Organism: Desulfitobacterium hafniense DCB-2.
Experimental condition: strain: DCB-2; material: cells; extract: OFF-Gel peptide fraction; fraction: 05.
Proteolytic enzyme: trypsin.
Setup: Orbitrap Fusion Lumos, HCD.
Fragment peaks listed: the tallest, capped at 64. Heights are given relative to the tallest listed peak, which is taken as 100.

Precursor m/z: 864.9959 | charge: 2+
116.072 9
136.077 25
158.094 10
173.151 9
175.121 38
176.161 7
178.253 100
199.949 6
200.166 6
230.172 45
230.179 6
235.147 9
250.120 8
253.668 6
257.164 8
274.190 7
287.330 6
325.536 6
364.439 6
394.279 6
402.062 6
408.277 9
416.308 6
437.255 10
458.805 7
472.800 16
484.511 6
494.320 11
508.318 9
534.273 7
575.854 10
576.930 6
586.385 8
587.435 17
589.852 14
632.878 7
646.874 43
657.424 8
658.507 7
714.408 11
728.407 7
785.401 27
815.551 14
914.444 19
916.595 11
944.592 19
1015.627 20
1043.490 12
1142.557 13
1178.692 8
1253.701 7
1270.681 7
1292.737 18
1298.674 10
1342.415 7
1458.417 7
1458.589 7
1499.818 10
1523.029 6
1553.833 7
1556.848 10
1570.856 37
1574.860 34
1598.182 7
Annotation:
* 136.077 = immonium Y
* 158.094 = y_1-NH3
* 175.121 = y_1
* 230.172 = intact tag
* 257.164 = y_2-NH3
* 274.190 = y_2
* 437.255 = y_3
* 508.318 = b_5^2
* 534.273 = y_4-NH3
* 587.435 = b_1
* 589.852 = b_6^2
* 646.874 = b_7^2
* 658.507 = a_2
* 728.407 = b_8^2
* 785.401 = y_6
* 815.551 = b_3
* 914.444 = y_7
* 916.595 = a_4
* 944.592 = b_4
* 1015.627 = b_5
* 1043.490 = y_8
* 1142.557 = y_9
* 1178.692 = b_6
* 1292.737 = b_7
Proposed peptides:
1. (tmt)-K(tmt)VEEAYNYVR: 99%
PTMs: a TMT 6/10/11-plex tag on the N-terminus and a TMT 6/10/11-plex tag on K1 | Precursor error: +9.3 ppm | Share of listed intensity explained: 47% | Backbone bonds with an ion: 9 of 9 | Species: Desulfitobacterium hafniense | Neutral mass: 1727.977 Da